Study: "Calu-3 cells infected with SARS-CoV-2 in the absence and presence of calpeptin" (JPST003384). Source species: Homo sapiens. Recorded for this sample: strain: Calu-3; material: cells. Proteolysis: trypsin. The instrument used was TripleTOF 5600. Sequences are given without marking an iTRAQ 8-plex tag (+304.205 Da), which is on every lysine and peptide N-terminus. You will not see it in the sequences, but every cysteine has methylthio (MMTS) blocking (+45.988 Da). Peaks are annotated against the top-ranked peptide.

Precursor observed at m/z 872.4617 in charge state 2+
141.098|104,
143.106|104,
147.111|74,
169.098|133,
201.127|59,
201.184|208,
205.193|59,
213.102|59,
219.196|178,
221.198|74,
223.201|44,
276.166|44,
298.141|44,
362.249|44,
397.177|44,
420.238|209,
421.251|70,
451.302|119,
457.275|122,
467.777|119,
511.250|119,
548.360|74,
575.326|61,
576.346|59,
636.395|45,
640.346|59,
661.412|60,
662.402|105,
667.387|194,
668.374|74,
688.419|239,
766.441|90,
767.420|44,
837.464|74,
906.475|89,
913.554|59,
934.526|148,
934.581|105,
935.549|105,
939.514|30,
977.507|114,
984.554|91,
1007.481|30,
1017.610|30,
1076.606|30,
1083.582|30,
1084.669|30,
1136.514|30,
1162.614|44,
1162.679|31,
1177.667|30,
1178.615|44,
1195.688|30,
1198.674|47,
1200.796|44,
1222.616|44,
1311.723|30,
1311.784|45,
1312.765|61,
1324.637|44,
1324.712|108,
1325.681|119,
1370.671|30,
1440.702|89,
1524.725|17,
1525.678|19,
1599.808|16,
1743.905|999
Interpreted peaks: {"y2 +TR": 276.166, "y8": 906.475, "y9 +A": 977.507, "y12 +FTV": 1324.712, "b1 +D": 420.238, "b4 +FTV": 767.420, "b9": 1222.616}
First choice: DFTVASPAEFVTR, probability 0.90
PTMs: only the fixed ones; Mass error: -3.3 ppm; Bonds covered: 5 of 12; Residues the ladder does not order: F2-V4, S6-E9, F10-V11, T12-R13